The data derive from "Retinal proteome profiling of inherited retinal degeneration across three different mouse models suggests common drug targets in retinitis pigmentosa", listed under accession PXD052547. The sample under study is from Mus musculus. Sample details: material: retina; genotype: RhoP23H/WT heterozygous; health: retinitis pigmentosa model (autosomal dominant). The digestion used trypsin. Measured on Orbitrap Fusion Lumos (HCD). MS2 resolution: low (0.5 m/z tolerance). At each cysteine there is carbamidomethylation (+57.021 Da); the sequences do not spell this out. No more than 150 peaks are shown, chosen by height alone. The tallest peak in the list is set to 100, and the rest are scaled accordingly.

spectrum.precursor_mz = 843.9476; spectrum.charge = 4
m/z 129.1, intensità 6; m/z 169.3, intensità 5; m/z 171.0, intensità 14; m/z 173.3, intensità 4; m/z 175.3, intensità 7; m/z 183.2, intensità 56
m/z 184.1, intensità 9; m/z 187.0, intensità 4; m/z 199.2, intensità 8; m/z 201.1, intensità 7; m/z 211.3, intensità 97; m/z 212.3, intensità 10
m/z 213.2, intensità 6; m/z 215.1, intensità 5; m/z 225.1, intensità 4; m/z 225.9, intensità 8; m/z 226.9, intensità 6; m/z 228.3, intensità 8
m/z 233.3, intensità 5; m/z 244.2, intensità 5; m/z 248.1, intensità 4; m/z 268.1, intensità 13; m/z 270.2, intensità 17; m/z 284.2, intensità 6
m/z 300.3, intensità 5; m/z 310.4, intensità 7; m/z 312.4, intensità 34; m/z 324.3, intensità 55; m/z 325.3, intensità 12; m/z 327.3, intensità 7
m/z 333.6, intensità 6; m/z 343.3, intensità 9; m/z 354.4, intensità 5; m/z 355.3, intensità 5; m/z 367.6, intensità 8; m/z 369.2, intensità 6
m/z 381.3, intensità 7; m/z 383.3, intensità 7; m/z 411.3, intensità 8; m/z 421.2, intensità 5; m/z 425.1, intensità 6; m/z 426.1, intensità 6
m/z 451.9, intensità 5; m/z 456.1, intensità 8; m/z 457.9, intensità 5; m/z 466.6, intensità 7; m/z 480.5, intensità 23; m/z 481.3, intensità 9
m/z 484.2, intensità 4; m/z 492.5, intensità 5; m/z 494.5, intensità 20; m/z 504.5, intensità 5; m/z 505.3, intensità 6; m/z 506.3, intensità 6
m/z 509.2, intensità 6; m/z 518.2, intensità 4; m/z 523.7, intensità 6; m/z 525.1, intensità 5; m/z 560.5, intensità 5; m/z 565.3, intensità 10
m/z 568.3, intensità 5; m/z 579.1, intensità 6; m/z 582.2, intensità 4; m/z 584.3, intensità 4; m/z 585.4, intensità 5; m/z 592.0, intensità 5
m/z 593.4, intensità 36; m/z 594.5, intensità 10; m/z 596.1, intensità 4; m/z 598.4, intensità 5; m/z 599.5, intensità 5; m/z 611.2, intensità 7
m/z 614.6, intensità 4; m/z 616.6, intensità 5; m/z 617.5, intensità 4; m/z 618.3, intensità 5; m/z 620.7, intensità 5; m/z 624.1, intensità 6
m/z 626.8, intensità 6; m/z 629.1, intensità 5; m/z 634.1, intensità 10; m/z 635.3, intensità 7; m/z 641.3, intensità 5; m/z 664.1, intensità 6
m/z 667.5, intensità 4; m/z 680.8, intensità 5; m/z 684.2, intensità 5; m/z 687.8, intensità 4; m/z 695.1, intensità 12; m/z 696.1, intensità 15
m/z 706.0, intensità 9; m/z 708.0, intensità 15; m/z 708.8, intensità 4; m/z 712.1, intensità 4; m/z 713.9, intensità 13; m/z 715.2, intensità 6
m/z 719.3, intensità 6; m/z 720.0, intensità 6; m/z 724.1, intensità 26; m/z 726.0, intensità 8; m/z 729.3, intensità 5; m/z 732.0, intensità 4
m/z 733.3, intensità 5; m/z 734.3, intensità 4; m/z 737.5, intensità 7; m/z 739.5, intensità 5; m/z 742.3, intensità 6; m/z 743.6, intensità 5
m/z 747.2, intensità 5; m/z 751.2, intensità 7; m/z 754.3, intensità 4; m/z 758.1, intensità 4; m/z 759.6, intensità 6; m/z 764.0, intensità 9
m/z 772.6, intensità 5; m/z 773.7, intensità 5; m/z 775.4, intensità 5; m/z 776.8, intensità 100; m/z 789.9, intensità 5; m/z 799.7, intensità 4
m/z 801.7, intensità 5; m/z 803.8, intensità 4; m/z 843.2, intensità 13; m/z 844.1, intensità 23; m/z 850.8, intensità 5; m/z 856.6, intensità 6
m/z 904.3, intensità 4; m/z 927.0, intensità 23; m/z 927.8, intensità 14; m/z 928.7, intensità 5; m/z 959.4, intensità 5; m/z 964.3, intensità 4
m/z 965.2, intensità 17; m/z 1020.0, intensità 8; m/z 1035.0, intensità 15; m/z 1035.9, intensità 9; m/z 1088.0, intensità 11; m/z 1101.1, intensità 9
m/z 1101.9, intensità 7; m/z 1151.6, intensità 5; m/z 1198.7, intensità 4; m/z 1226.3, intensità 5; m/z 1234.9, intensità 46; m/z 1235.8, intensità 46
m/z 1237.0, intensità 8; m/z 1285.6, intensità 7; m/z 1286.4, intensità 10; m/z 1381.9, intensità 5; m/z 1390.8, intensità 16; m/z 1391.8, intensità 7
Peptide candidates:
#1 LGVPLLPLTPAVYHGATEKPTEQPVEESGWR picked at isotope +1 (confidence 70%)
#2 LGVPLLPLTPAVYHGATEKPTEQ(deam)PVEESGWR (confidence 10%)
Deamidation and a 13C precursor both add about 1 Da.
Precursor neutral mass: 3371.761 Da (M+1 peak)
Assigned peaks (top candidate): y4 505.3 | y5 634.1 | y8 959.4 | y12^2 708.0 | y19^2 1101.1 | y22^2 1234.9 | y26^3 965.2 | y28^3 1035.0 | b2 171.0 | b3 270.2 | b6 593.4 | y2-H2O 343.3 | a6 565.3 | b5 or y8^2 480.5 | b6 13C 594.5